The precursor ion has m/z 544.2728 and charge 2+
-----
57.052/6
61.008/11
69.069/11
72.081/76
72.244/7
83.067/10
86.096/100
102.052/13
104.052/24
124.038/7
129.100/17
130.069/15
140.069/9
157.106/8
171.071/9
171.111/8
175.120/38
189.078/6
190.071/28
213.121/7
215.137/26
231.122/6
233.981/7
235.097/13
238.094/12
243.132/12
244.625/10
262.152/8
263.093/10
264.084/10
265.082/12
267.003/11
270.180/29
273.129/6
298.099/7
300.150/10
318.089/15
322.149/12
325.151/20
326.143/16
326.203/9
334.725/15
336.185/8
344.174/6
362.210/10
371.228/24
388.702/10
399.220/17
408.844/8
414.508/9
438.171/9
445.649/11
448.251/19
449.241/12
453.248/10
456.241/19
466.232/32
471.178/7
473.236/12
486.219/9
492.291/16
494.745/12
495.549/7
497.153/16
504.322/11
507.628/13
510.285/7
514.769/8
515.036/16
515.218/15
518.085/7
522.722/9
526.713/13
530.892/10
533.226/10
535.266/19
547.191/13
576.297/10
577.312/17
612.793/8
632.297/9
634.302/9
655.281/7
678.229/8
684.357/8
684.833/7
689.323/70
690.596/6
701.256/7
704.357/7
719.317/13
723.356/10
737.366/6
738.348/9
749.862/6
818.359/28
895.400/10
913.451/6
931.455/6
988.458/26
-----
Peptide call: VGLEGVENDR [99%]
Modified residues: none
Calculated monoisotopic mass: 1086.5306 Da
Cleavages seen: 8 of 9
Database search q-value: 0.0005
Residues the ladder does not order: N8-D9
Ion assignments: 72.08 -> V immonium; 86.10 -> L/I immonium; 129.10 -> a2; 157.11 -> y1-H2O; 175.12 -> y1; 270.18 -> b3; 371.23 -> a4; 399.22 -> b4; 456.24 -> b5; 466.23 -> y8²⁺; 486.22 -> y9-NH3²⁺; 494.75 -> y9²⁺; 515.22 -> y4-H2O; 533.23 -> y4; 535.27 -> precursor-H2O²⁺; 632.30 -> y5; 684.36 -> b7; 689.32 -> y6; 818.36 -> y7; 895.40 -> b9-H2O; 913.45 -> y8-H2O; 931.46 -> y8; 988.46 -> y9

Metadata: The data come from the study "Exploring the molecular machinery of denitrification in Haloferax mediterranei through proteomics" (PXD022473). The sample derives from Haloferax mediterranei ATCC 33500. The protein sample was treated with trypsin for digestion. Fragmentation method: CID.